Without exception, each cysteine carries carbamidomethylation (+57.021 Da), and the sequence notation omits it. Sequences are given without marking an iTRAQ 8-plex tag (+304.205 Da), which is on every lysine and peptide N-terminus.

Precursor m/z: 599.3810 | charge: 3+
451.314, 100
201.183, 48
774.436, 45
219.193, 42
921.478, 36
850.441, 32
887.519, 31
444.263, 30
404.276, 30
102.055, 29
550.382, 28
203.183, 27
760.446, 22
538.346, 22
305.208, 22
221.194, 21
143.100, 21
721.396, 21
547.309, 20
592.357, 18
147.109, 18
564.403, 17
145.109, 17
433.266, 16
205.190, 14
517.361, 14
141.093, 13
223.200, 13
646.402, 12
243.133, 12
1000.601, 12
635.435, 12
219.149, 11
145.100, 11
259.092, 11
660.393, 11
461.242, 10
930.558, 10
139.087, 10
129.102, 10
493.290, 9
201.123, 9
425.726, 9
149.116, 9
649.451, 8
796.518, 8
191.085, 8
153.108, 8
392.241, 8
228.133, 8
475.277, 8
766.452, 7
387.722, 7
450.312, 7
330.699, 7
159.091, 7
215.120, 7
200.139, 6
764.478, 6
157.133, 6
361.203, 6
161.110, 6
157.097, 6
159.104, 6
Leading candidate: QNLNLLFVVK - 99%
Elemental formula: C70[13C]14H142N20[15N]2O20
Calculated mass: 1795.1181 Da
Share of listed intensity explained: 28%
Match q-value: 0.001
Source protein: Chromophore lyase CpcS/CpeS (cpcS, B0JMX0)
Order not shown by the fragments: none
Assigned peaks: intact tag at 305.21 | b1 at 433.27 | y1 at 451.31 | b2 at 547.31 | y2 at 550.38 | y3 at 649.45 | b3 at 660.39 | b4 at 774.44 | y4 at 796.52 | b5 at 887.52 | b6 at 1000.60

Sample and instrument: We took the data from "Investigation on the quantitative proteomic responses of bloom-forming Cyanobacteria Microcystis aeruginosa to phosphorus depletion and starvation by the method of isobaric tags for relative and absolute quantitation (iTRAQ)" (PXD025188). Material from Microcystis aeruginosa was analysed. Experimental condition: strain: FACHB-905; material: cells; medium: BG-11 with varied phosphorus; time: 7 days; mixed conditions: phosphorus 5.4 mg/L (2 replicates), 0.054 mg/L (3 replicates), 0 mg/L (3 replicates); fraction: SCX fraction 6. Proteins were proteolysed with trypsin. Acquisition: HCD on Q Exactive HF.